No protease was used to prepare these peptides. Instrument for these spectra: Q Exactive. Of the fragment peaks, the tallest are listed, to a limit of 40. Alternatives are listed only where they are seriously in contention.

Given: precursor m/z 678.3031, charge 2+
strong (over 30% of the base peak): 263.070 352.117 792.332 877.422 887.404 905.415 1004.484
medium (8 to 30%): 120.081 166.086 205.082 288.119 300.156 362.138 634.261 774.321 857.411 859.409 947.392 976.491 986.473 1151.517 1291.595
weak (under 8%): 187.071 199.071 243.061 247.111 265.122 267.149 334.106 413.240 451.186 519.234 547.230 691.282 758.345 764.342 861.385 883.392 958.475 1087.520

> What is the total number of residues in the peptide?
A total of 12 residues.

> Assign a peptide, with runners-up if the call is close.
  FFDHSGTLVM(ox)DA: 99%

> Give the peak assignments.
120.081 [imm(F)] | 187.071 [y2-18] | 205.082 [y2] | 247.111 [int VM(ox)] | 263.070 [int M(ox)D] | 267.149 [a2] | 288.119 [y3-64] | 334.106 [y3-18] | 352.117 [y3] | 362.138 [int VM(ox)D] | 451.186 [y4] | 519.234 [a4] | 547.230 [b4] | 634.261 [b5] | 691.282 [b6] | 774.321 [b7-18] | 792.332 [b7] | 877.422 [a8] | 887.404 [b8-18] | 905.415 [b8] | 976.491 [a9] | 986.473 [b9-18] | 1004.484 [b9] | 1087.520 [b10-64] | 1151.517 [b10]

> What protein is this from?
Signal peptidase complex subunit 2 (SPCS2, Q15005), residues 196 to 207.